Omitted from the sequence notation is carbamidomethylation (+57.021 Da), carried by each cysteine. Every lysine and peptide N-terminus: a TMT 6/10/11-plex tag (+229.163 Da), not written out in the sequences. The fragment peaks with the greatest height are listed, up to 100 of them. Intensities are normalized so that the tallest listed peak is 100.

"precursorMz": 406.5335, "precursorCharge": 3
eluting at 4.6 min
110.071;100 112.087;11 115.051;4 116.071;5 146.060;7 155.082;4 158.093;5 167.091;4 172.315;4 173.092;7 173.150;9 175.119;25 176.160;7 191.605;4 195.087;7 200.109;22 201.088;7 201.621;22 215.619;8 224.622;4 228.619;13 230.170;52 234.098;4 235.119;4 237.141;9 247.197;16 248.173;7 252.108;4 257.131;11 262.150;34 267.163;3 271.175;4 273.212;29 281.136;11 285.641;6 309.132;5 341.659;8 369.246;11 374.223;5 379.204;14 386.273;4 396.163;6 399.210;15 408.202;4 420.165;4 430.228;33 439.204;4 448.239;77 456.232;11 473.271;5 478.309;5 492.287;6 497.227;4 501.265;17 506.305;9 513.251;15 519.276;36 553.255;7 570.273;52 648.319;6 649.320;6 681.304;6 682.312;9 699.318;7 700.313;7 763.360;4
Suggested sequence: W(+31.99)AEGGGHSR
Confidence in the match: 90%
Modifications: dioxidation on W1; Formula: C48[13C]4H77N16[15N]O17; Calculated monoisotopic mass: 1216.5788 Da; Bond coverage: 8 of 8; Species: Homo sapiens
Assignments: 110.071: immonium H, 448.239: b1, 570.273: y6, 230.170: cleaved tag, 519.276: b2, 262.150: y2, 175.119: y1, 200.109: y3++, 501.265: b2-H2O, 399.210: y3, 513.251: y5, 228.619: y4++, 257.131: y5++, 456.232: y4, 112.087: immonium R-NH3, 173.092: AE-CO internal, 201.088: AE internal, 195.087: GH internal, 699.318: y7, 285.641: y6++, 648.319: b3, 681.304: y7-H2O, 309.132: GGGH internal, 158.093: y1-NH3, 167.091: GH-CO internal, 115.051: GG internal, 439.204: y4-NH3, 252.108: GGH internal

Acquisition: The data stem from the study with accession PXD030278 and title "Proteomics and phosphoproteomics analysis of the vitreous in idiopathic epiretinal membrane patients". The origin of the sample is Homo sapiens. Sample details: material: vitreous humor. The enzyme used for digestion was trypsin. Fragmentation by HCD; spectra measured on Orbitrap Exploris 480.